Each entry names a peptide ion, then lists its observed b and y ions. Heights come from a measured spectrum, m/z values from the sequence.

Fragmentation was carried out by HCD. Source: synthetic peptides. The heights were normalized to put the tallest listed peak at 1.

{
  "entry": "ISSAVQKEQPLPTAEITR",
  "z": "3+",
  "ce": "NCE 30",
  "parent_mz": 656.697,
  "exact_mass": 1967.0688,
  "x": [175.119,201.123,276.167,288.155,359.193,389.251,394.219,422.232,458.261,486.261,499.287,518.293,534.788,586.320,589.330,591.330,690.378,690.380,691.886,714.414,755.915,787.431,805.449,840.968,843.457,884.484,900.515,928.000,971.516,997.568,1068.568,1125.626,1181.652,1254.669,1382.764],
  "i": [0.03,0.12,0.01,0.02,0.03,0.03,0.21,0.01,0.03,0.07,0.01,0.03,0.04,0.02,0.06,0.02,0.07,0.07,0.03,0.01,0.03,1.00,0.03,0.02,0.03,0.09,0.03,0.09,0.12,0.15,0.01,0.03,0.02,0.03,0.01],
  "assignment": ["y1","b2","y2","b3","b4","y3","y7^2","b8^2","b5","b9^2","y9^2","y4","b10^2","b6","y5","b11^2","y6","b13^2","y12^2","b7","y13^2","y7","y14^2","y15^2","b8","y16^2","y8","y17^2","b9","y9","b10","y10","b11","y11","y12"]
}

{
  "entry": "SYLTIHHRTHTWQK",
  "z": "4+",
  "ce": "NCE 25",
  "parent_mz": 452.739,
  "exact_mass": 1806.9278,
  "x": [147.113,251.103,410.879,448.574,482.257,519.951,547.286,555.296,574.306,615.816,672.358,715.377,722.881],
  "i": [0.08,0.11,0.04,0.04,0.18,1.00,0.10,0.02,0.11,0.09,0.05,0.02,0.08],
  "assignment": ["y1","b2","y9^3","y10^3","y11^3","y12^3","y8^2","b9^2","y13^3","y9^2","y10^2","b6","y11^2"]
}

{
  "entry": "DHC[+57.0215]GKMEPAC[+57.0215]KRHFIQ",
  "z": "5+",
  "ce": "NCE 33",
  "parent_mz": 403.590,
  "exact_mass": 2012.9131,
  "x": [127.050,147.076,253.093,260.160,286.779,299.624,365.144,386.206,413.124,429.665,470.145,478.192,494.761,536.571,585.594,598.240,858.323],
  "i": [0.02,0.45,1.00,0.02,0.01,0.09,0.13,0.03,0.25,0.35,0.19,0.07,0.04,0.09,0.07,0.14,0.04],
  "assignment": ["b2^2","y1","b2","y2","b7^3","b5^2","b6^2","y9^3","b3","b7^2","b4","b8^2","y7^2","b13^3","b14^3","b5","b7"]
}

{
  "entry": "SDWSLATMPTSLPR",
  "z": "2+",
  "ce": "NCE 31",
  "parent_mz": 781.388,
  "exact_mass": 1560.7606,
  "x": [175.119,203.066,272.172,385.256,389.146,472.288,476.178,589.262,660.299,670.388,761.346,801.429,902.476,973.514,1086.598,1173.630],
  "i": [0.11,0.04,0.21,0.04,0.11,0.04,0.13,0.08,0.04,1.00,0.05,0.36,0.87,0.92,0.27,0.28],
  "assignment": ["y1","b2","y2","y3","b3","y4","b4","b5","b6","y6","b7","y7","y8","y9","y10","y11"]
}

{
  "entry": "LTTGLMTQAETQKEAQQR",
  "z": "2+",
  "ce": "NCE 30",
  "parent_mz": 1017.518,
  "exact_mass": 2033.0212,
  "x": [175.119,215.139,303.178,373.208,431.236,486.292,502.273,631.316,709.355,759.411,887.469,910.452,988.517,1117.560,1188.597,1417.703,1548.744],
  "i": [0.26,0.19,0.42,0.68,0.59,0.23,1.00,0.67,0.28,0.57,0.54,0.18,0.78,0.90,0.86,0.95,0.21],
  "assignment": ["y1","b2","y2","b4","y3","b5","y4","y5","y12^2","y6","y7","y16^2","y8","y9","y10","y12","y13"]
}

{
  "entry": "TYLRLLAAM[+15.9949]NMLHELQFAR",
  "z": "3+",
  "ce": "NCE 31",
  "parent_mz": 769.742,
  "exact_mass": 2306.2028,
  "x": [175.119,265.118,393.224,450.738,507.280,521.283,525.294,572.800,629.822,634.367,647.836,703.339,760.472,763.410,772.907,831.509,837.429,893.971,900.469,1013.553,1144.593,1163.624,1258.636,1294.665,1407.749],
  "i": [0.21,0.07,0.05,0.69,0.12,0.14,0.14,0.05,0.06,0.40,0.07,0.05,0.19,0.63,0.06,0.17,0.26,0.05,1.00,0.31,0.07,0.13,0.05,0.13,0.12],
  "assignment": ["y1","b2","y3","y7^2","y8^2","y4","b9^2","y9^2","y10^2","y5","b11^2","y11^2","b6","y6","b13^2","b7","b14^2","b15^2","y7","y8","y9","b10","y10","b11","b12"]
}

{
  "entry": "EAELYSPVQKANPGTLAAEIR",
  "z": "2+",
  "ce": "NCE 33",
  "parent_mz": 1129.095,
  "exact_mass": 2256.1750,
  "x": [175.119,201.087,288.203,330.130,443.214,488.283,559.320,606.277,620.854,672.404,684.883,693.309,734.418,773.452,782.944,826.460,830.473,907.992,927.526,964.534,1029.055,1041.569,1112.606,1216.621,1240.701,1330.664,1368.759,1467.828,1564.881,1651.913,1814.976],
  "i": [0.14,0.11,0.25,0.49,0.14,0.06,0.11,0.08,0.03,0.09,0.05,0.04,0.04,0.07,0.36,0.27,0.09,0.09,0.95,0.12,0.08,0.53,0.81,0.08,0.51,0.09,0.35,0.15,1.00,0.47,0.22],
  "assignment": ["y1","b2","y2","b3","b4","y4","y5","b5","y12^2","y6","y13^2","b6","y14^2","y7","y15^2","y16^2","y8","y17^2","y9","y18^2","y19^2","y10","y11","b11","y12","b12","y13","y14","y15","y16","y17"]
}

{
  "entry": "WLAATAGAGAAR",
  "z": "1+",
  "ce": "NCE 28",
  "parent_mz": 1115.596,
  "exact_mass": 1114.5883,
  "x": [175.119,300.171,317.193,371.208,374.215,442.245,445.252,502.273,543.293,573.310,614.330,671.351,742.388,799.410,816.432,870.447,941.484],
  "i": [1.00,0.10,0.10,0.25,0.17,0.19,0.10,0.16,0.15,0.27,0.16,0.14,0.21,0.23,0.12,0.26,0.20],
  "assignment": ["y1","b2","y3","b3","y4","b4","y5","y6","b5","y7","b6","b7","b8","b9","y10","b10","b11"]
}

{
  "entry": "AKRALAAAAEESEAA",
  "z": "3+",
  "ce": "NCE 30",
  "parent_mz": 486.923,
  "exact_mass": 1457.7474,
  "x": [161.092,306.203,341.722,377.240,412.759,427.278,477.280,540.362,541.801,585.317,611.399,649.839,682.436,685.357,753.473,824.510,953.553,1082.595,1169.627],
  "i": [0.91,0.03,0.06,0.20,0.40,0.03,0.89,0.09,1.00,0.72,0.13,0.64,0.16,0.15,0.28,0.29,0.26,0.13,0.02],
  "assignment": ["y2","b6^2","b7^2","b8^2","b9^2","b4","b10^2","b5","b11^2","b12^2","b6","b13^2","b7","b14^2","b8","b9","b10","b11","b12"]
}

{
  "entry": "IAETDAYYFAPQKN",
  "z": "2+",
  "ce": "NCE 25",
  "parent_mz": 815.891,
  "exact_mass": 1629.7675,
  "x": [133.061,185.128,261.156,314.171,389.214,415.219,486.267,515.753,530.246,557.304,601.283,659.309,704.373,723.830,749.864,759.349,764.346,867.436,927.409,1030.499,1074.478,1101.536,1145.515,1216.563,1317.611,1370.626,1446.654,1517.691],
  "i": [0.02,0.35,0.19,0.16,0.03,0.06,1.00,0.01,0.09,0.37,0.08,0.01,0.21,0.04,0.01,0.02,0.09,0.28,0.05,0.22,0.06,0.13,0.09,0.14,0.17,0.01,0.11,0.05],
  "assignment": ["y1","b2","y2","b3","y3","b4","y4","y8^2","b5","y5","b6","y11^2","y6","y12^2","b13^2","y13^2","b7","y7","b8","y8","b9","y9","b10","y10","y11","b12","y12","y13"]
}

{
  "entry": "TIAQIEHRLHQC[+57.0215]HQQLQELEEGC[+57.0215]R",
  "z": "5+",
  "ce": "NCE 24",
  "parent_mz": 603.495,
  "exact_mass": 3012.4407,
  "x": [175.119,196.589,215.139,261.110,325.632,335.150,382.174,392.171,414.235,521.214,567.266,584.962,627.648,650.256,665.343,708.029,751.043,763.340,788.738,812.910,831.752,892.383,997.510],
  "i": [0.07,0.02,0.04,0.01,0.05,0.03,0.02,0.37,0.02,0.56,0.01,0.03,0.10,0.55,0.17,0.28,1.00,0.05,0.13,0.03,0.05,0.04,0.02],
  "assignment": ["y1","y3^2","b2","y4^2","y5^2","y2","y6^2","y3","b4","y4","y9^2","b14^3","b15^3","y5","b16^3","b17^3","b18^3","y6","b19^3","b13^2","b20^3","y7","b16^2"]
}

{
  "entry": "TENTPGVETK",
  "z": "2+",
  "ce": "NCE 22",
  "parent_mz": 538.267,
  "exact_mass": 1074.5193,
  "x": [147.113,231.098,248.160,315.676,345.140,377.203,423.222,446.188,476.271,487.743,533.293,630.346,699.331,731.393,845.436,929.421,974.479],
  "i": [0.03,0.79,0.08,0.01,0.11,0.07,0.04,0.35,0.01,0.05,0.02,0.77,0.04,0.21,1.00,0.01,0.02],
  "assignment": ["y1","b2","y2","y6^2","b3","y3","y8^2","b4","y4","y9^2","y5","y6","b7","y7","y8","b9","y9"]
}

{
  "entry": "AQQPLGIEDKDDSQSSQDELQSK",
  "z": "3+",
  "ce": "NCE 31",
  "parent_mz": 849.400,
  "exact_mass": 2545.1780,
  "x": [147.113,200.103,234.145,328.162,362.203,475.287,604.330,719.357,797.863,847.416,850.392,855.377,914.421,919.898,934.448,976.440,1004.951,1021.480,1061.493,1110.019,1149.538,1157.027,1236.570,1351.597,1466.624,1594.719],
  "i": [0.01,0.05,0.01,0.02,0.01,0.01,0.01,0.01,0.01,0.01,1.00,0.01,0.01,0.01,0.01,0.01,0.01,0.01,0.01,0.05,0.01,0.01,0.01,0.01,0.01,0.01],
  "assignment": ["y1","b2","y2","b3","y3","y4","y5","y6","y14^2","y7","b16^2","y15^2","b17^2","y16^2","y8","y17^2","y18^2","y9","y19^2","y20^2","y10","b21^2","y11","y12","y13","y14"]
}

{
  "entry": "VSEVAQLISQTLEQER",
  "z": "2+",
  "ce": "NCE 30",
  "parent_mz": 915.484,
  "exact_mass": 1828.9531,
  "x": [175.119,187.108,304.162,316.150,415.219,432.220,486.256,561.263,614.314,674.347,727.398,775.394,840.483,903.453,990.485,1103.569,1216.653,1344.712,1415.749],
  "i": [0.11,0.08,0.09,0.36,0.11,0.12,0.09,0.17,0.16,0.10,0.23,0.23,0.08,0.17,1.00,0.72,0.39,0.27,0.27],
  "assignment": ["y1","b2","y2","b3","b4","y3","b5","y4","b6","y5","b7","y6","b8","y7","y8","y9","y10","y11","y12"]
}